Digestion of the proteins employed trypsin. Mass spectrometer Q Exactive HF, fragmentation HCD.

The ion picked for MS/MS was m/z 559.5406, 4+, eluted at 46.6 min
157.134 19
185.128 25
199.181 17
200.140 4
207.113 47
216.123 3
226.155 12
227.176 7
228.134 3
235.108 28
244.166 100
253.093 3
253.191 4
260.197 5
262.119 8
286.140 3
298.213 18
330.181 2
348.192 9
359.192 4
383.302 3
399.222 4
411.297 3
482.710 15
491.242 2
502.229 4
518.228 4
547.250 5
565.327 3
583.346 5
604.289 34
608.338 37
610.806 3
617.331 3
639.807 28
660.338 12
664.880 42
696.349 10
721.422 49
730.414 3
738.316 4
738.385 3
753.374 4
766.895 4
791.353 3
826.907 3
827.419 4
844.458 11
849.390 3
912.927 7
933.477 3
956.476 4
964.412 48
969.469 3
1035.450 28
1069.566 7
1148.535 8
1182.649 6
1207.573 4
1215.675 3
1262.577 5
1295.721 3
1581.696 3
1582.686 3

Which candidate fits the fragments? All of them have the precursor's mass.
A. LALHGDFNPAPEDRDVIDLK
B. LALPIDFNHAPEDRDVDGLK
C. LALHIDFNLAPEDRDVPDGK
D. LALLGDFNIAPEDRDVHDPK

Choice D, LALLGDFNIAPEDRDVHDPK.

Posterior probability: 0.99
Peaks accounted for:
- y2, 244.17
- y3, 359.19
- y8^2, 491.24
- y10, 1207.57
- y10^2, 604.29
- y11^2, 639.81
- y12^2, 696.35
- y13^2, 753.37
- y14^2, 826.91
- y16^2, 912.93
- y17^2, 969.47
- b2, 185.13
- b3, 298.21
- b4, 411.30
- b6, 583.35
- b7, 730.41
- b8, 844.46
- y2-H2O, 226.16
- y9-NH3^2, 547.25
- a2, 157.13
- a4, 383.30
- int. LGD, 286.14
- int. LLGD, 399.22